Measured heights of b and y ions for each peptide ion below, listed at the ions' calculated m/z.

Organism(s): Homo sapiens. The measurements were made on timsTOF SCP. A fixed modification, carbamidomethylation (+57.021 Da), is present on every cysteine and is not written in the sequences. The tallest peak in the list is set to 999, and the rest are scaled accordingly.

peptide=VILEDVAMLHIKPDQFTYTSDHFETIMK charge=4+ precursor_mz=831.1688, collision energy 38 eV
326.244 835 b3
492.285 976 y4
510.745 827 y8++
561.305 70 b10++
570.313 999 b5
621.328 539 y5
740.419 632 b7
768.396 804 y6
905.455 632 y7
931.917 663 y15++
980.443 702 y16++
1044.491 843 y17++
1107.514 476 y9
1169.562 70 y19++
1208.562 773 y10

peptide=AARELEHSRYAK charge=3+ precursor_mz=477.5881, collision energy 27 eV
299.183 657 b3
381.206 511 y6++
381.213 807 y3
404.209 488 b7++
428.225 762 b4
502.270 196 y8++
525.776 493 b9++
541.309 999 b5
607.307 420 b10++
624.346 506 y5
670.352 721 b6
680.360 488 y11++
761.405 479 y6
890.448 452 y7

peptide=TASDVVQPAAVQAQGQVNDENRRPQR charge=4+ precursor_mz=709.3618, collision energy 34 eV
356.720 999 y5++
375.151 868 b4
474.219 877 b5
478.263 971 y7++
556.331 961 y4
573.288 915 b6
701.346 84 b7
798.399 93 b8
983.502 924 y17++
1039.542 541 b11
1067.547 728 y19++

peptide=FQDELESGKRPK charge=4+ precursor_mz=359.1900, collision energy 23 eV
244.166 506 y2
276.134 688 b2
336.711 908 y6++
391.161 545 b3
520.204 156 b4
528.362 493 y4
585.383 363 y5
633.288 999 b5
672.415 597 y6

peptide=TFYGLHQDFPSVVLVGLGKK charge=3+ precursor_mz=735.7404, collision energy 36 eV
332.229 426 y3
407.281 440 y8++
456.816 866 y9++
469.208 259 b4
481.722 510 b8++
502.335 559 y5
601.403 356 y6
603.783 217 b10++
622.392 747 y12++
679.906 335 y13++
714.487 251 y7
802.909 482 b14++
813.556 133 y8
912.624 999 y9
962.437 447 b8
1096.709 538 y11
1109.505 265 b9

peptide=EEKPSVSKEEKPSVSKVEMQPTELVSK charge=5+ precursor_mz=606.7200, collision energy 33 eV
333.213 292 y3
387.187 343 b3
387.224 912 y7++
446.297 663 y4
507.759 999 b9++
516.773 248 y9++
572.280 984 b10++
575.340 394 y5
670.341 613 b6
676.388 802 y6
757.373 518 b7
773.440 919 y7
821.420 868 b15++
885.468 707 b8
901.499 576 y8
1014.510 262 b9
1143.553 233 b10

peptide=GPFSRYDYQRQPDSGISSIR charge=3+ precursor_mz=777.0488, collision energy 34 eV
466.246 72 y9++
545.283 999 b5
632.373 814 y6
635.802 790 b10++
672.355 411 y12++
719.405 298 y7
753.887 926 y13++
805.871 725 b13++
823.373 330 b7
892.932 572 y15++
931.484 500 y9
986.437 72 b8
1114.495 951 b9

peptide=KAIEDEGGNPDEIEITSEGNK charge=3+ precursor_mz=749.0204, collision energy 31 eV
318.177 366 y3
439.217 303 y8++
442.266 212 b4
447.220 398 y4
495.759 646 y9++
534.252 999 y5
563.754 439 b11++
628.276 863 b12++
635.299 425 y6
666.320 479 y12++
684.818 457 b13++
686.336 149 b6
743.357 335 b7
748.384 457 y7
749.339 638 b14++
800.378 366 b8
805.881 249 b15++
856.405 389 b16++
877.426 520 y8
914.421 796 b9
990.510 420 y9
1119.553 244 y10
1234.580 41 y11
1255.544 479 b12
1331.633 294 y12

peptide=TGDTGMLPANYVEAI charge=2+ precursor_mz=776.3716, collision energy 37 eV
203.139 798 y2
332.182 538 y3
375.151 491 b4
431.250 290 y4
432.173 479 b5
563.213 526 b6
594.313 473 y5
676.297 899 b7
844.387 556 b9
876.446 668 y8
958.430 272 b10
989.530 384 y9
1121.493 999 b11
1220.562 591 b12
1349.604 337 b13
1393.667 236 y13

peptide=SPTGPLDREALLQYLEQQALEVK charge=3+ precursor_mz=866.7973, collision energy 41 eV
343.161 999 b4
440.214 158 b5
569.299 457 b11++
668.325 164 b7
771.402 404 b14++
966.033 533 y16++
1080.089 305 y18++
1128.615 164 y19++

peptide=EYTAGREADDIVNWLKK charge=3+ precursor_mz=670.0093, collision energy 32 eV
275.208 594 y2
293.113 440 b2
388.292 782 y3
394.245 805 y6++
450.787 777 y7++
465.198 879 b4
508.300 788 y8++
554.731 651 b10++
574.371 565 y4
611.273 622 b11++
660.807 485 b12++
688.414 628 y5
772.415 497 y13++
787.482 405 y6
807.934 468 y14++
858.457 999 y15++
867.410 679 b15++
878.400 411 b8
900.567 274 y7
939.989 451 y16++
1015.594 268 y8
1108.454 371 b10
1130.620 331 y9

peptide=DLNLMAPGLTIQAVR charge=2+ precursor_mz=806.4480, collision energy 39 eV
343.161 659 b3
345.224 578 y3
456.245 558 b4
473.283 492 y4
586.367 132 y5
587.286 411 b5
658.323 446 b6
687.415 325 y6
755.376 390 b7
857.520 142 y8
954.573 999 y9
1025.610 923 y10
1156.651 350 y11
1269.735 304 y12